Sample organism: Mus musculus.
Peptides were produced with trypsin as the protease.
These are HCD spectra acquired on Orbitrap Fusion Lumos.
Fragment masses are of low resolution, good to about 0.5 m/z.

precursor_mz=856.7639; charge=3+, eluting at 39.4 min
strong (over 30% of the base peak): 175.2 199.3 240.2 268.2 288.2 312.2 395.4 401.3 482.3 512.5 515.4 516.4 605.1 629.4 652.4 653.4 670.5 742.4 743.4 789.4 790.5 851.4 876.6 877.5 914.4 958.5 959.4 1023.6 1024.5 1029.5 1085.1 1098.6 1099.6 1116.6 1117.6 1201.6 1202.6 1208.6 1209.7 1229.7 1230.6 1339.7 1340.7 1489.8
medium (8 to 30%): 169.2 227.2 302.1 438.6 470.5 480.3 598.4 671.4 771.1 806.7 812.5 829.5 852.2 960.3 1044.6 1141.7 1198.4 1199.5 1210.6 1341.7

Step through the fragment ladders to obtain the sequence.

Charge 3+ and m/z 856.7639 put the neutral mass of the precursor at 2567.270 Da.

Stepping through the y ions from the C-terminus, beginning from water plus a proton (19.018):
y1 175.2: +156.2 = R
y2 288.2: +113.0 = L/I
y3 401.3: +113.1 = L/I
y4 515.4: +114.1 = N
y5 652.4: +137.0 = H
y6 789.4: +137.0 = H
y7 876.6: +87.2 = S
y8 1023.6: +147.0 = F
y10 1208.6: +185.0 = a gap consistent with A + N, or G + K/Q
y11 1339.7: +131.1 = M
MH+ minus the last y ion: 1228.6 = residues not identified by this step

b series from the N-terminal end, starting value H+ (1.007):
b(n) 268.2: +267.2 = residues not identified by this step
b(n) 482.3: +214.1 = a gap consistent with D + V, or L/I + T
b(n) 629.4: +147.1 = F
b(n) 742.4: +113.0 = L/I
b(n) 829.5: +87.1 = S
b(n) 958.5: +129.0 = E
b(n) 1029.5: +71.0 = A
b(n) 1116.6: +87.1 = S
b(n) 1229.7: +113.1 = L/I

Putting the steps together: [267.2 Da][214.1 Da]FLSEASLM[185.0 Da]FSHHNLLR. This is not a full sequence. L = Leu or Ile.

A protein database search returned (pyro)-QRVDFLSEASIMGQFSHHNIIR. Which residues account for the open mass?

(pyro)-QR accounts for the 267.2 gap (calc. 267.133).
VD accounts for the 214.1 gap (calc. 214.095).
GQ accounts for the 185.0 gap (calc. 185.080).
Calculated mass 2567.270 Da; observed 2567.270 Da.

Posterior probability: 0.99
Peak annotations: y5 at 652.4 | y10 at 1208.6 | y10 13C at 1209.7 | b10 at 1116.6 | y4 at 515.4 | b4 at 482.3 | y7 at 876.6 | b6 at 742.4 | y1 at 175.2 | y11++ at 670.5 | y8 at 1023.6 | b10-NH3 at 1099.6 | b8 at 958.5 | y6 at 789.4 | b10-H2O at 1098.6 | y11 at 1339.7 | b11 at 1229.7 | b11 13C at 1230.6 | y5 13C at 653.4 | b8 13C at 959.4 | y6++ at 395.4 | a2 at 240.2 | b5 at 629.4 | y2 at 288.2 | y16++ at 914.4 | b9 at 1029.5 | y3 at 401.3 | y8++ at 512.5 | b2 at 268.2 | b7-NH3 at 812.5 | b7 at 829.5 | y7++ at 438.6